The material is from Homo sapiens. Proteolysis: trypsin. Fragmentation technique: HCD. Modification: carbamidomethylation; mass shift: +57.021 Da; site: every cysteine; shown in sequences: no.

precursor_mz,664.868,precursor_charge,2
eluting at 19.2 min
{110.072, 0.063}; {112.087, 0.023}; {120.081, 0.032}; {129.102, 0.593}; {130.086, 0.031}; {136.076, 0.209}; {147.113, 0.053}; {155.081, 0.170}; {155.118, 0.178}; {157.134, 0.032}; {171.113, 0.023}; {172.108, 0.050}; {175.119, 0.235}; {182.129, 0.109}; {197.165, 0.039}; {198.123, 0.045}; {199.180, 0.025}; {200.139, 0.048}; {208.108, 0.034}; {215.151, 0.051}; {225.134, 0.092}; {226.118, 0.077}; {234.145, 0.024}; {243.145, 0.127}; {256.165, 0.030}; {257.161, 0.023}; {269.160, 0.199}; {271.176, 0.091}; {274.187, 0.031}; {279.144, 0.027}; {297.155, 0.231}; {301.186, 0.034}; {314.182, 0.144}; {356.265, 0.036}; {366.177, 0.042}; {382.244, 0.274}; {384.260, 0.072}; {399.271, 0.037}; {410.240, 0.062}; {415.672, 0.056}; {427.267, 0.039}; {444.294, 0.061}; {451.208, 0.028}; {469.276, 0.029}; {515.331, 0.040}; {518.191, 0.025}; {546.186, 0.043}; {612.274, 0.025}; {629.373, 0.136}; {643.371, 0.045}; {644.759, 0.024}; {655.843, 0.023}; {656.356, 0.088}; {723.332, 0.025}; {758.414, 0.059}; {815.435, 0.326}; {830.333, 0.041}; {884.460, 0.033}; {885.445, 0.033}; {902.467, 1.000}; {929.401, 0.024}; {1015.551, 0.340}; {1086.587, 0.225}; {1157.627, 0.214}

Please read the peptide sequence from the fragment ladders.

The precursor ion at m/z 664.868 carries charge 2+, so its neutral mass is 1327.721 Da.

y ladder as read from the C-terminus, with water plus a proton (19.018) as the base:
y1 175.119: +156.101 = R
y2 274.187: +99.068 = V
y4 444.294: +170.107 = maybe A + V, or G + L/I; order not shown
y5 515.331: +71.037 = A
y6 629.373: +114.042 = N
y7 758.414: +129.041 = E
y8 815.435: +57.021 = G
y9 902.467: +87.032 = S
y10 1015.551: +113.084 = L/I
y11 1086.587: +71.036 = A
y12 1157.627: +71.040 = A
Gap from the last y ion to MH+: 171.10 = K with the terminal +43.01

b ladder (N-terminus first), start = proton (1.007):
b1 172.108: +171.101 = K with the terminal +43.01
b2 243.145: +71.037 = A
b3 314.182: +71.037 = A
b4 427.267: +113.085 = L/I
b? 885.445: +458.178 = an open gap

Reading, N- to C-terminus: (carb)-KAALSGENA[gap 170.107]VR (unresolved stretches are given as masses). Read L as L or I.

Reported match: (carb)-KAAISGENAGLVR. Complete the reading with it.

GL accounts for the 170.107 gap (calc. 170.106).
The peptide's calculated mass is 1327.721 Da.

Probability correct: 99%
Annotated peaks:
mz,ion
175.119,y1
274.187,y2
444.294,y4
515.331,y5
629.373,y6
758.414,y7
815.435,y8
902.467,y9
1015.551,y10
1086.587,y11
1157.627,y12
172.108,b1
243.145,b2
314.182,b3
427.267,b4
885.445,b9
257.161,y2-NH3
884.460,y9-H2O
225.134,b2-H2O
226.118,b2-NH3
297.155,b3-NH3
410.240,b4-NH3
215.151,a2
399.271,a4
656.356,precursor-NH3^2
171.113,internal GL
256.165,internal AAI
112.087,Imm-R-NH3